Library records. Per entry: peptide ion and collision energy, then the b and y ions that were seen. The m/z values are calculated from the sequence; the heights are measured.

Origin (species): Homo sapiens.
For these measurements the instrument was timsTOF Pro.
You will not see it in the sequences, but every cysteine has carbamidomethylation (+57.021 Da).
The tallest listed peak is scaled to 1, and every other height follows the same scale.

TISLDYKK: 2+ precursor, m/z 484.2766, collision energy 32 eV
438.271 0.65 (y3)
530.282 0.46 (b5)
553.298 1.00 (y4)
666.382 0.10 (y5)
753.414 0.69 (y6)

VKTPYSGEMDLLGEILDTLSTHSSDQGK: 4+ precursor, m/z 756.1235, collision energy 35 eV
638.294 0.91 (y12 2+)
667.837 0.84 (b12 2+)
694.836 0.97 (y13 2+)
751.378 1.00 (y14 2+)
758.343 0.62 (y7)
844.410 0.57 (y16 2+)
862.430 0.27 (b8)
900.952 0.63 (y17 2+)
931.466 0.63 (b17 2+)
957.494 0.09 (y18 2+)
1059.506 0.44 (y10)
1108.498 0.32 (b10)
1160.554 0.79 (y11)
1173.560 0.42 (y22 2+)
1221.582 0.57 (b11)

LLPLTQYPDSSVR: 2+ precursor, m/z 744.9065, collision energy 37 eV
227.175 1.00 (b2)
324.228 0.24 (b3)
448.251 0.31 (y4)
660.331 0.48 (y6)
666.419 0.39 (b6)
823.394 0.44 (y7)
951.453 0.70 (y8)
1052.501 0.56 (y9)
1128.594 0.39 (b10)
1165.585 0.29 (y10)
1262.638 0.31 (y11)